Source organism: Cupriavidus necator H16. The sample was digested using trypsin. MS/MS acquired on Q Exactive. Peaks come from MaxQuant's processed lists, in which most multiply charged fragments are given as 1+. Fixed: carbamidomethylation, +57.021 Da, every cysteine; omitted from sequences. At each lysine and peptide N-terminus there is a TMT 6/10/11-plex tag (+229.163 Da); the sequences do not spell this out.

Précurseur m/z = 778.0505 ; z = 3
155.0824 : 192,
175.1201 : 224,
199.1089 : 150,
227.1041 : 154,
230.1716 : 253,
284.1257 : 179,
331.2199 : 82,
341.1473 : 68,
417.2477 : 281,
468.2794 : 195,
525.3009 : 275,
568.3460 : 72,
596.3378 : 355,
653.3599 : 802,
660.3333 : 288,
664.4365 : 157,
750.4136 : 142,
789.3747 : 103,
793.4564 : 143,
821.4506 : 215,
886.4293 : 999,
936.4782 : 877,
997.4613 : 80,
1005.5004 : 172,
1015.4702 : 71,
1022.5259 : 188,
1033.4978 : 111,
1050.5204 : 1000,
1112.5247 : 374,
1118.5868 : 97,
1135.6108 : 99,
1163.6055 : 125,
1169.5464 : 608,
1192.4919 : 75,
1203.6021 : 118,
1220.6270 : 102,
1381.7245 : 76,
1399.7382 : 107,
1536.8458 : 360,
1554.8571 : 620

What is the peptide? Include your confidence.
THGAGPADNIGPEPEGADLER 99%

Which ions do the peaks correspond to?
175.12	y(1)
417.25	y(3)
660.33	y(6)
789.37	y(7)
886.43	y(8)
1015.47	y(9)
1112.52	y(10)
1169.55	y(11)
331.22	b(1)
468.28	b(2)
525.30	b(3)
596.34	b(4)
653.36	b(5)
750.41	b(6)
821.45	b(7)
936.48	b(8)
1050.52	b(9)
1163.61	b(10)
1220.63	b(11)
997.46	y(9)-H2O
1033.50	b(9)-NH3
1203.60	b(11)-NH3
568.35	a(4)
793.46	a(7)
1022.53	a(9)
1135.61	a(10)
155.08	int(GP)
199.11	int(PE-CO)
227.10	int(PE)
284.13	int(PAD)
341.15	int(GPAD)
230.17	cleaved tag

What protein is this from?
Catalase-peroxidase (katG, Q0K815), residues 287 to 307.

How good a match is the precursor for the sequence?
The deviation from the calculated m/z of 778.0504 is +0.1 ppm.

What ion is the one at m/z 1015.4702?
The annotation at m/z 1015.4702 is y(9), which stands for the last 9 residues (EPEGADLER), charge 1+.

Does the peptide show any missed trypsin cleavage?
Missed cleavages: none.